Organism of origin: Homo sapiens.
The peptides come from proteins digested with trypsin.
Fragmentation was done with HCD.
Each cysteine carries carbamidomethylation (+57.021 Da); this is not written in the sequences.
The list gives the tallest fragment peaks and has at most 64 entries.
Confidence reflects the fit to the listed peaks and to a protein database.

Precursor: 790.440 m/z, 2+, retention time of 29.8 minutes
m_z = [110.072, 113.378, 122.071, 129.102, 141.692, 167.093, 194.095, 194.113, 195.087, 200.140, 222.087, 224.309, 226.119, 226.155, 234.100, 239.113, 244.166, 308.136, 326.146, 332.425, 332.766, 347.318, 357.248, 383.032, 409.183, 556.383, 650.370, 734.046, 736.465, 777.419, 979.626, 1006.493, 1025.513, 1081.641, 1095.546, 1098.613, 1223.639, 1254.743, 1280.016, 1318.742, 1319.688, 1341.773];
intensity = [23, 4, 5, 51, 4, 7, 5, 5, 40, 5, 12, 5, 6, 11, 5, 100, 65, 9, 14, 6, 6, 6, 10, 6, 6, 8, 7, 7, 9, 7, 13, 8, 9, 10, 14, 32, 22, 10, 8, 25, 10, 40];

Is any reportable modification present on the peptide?
No, nothing to report.

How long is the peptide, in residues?
15 residues.

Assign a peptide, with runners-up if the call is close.
THSTSSPQVVAKIPK (very high)

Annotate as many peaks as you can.
110.072 = imm H | 129.102 = y1-H2O | 200.140 = AK internal | 226.119 = PQ internal | 226.155 = y2-H2O | 239.113 = b2 | 244.166 = y2 | 308.136 = b3-H2O | 326.146 = b3 | 357.248 = y3 | 409.183 = b4-H2O | 556.383 = y5 | 979.626 = y9 | 1006.493 = b10-H2O | 1095.546 = b11 | 1223.639 = b12 | 1254.743 = y12 | 1319.688 = b13-NH3 | 1341.773 = y13

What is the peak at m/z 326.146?
m/z 326.146 is due to b3, that is, the first 3 residues (THS), charge 1+.

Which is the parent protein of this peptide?
V-set and transmembrane domain-containing protein 2A (VSTM2A, Q8TAG5), residues 192 to 206.

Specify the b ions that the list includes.
b2, b3, b11 and b12.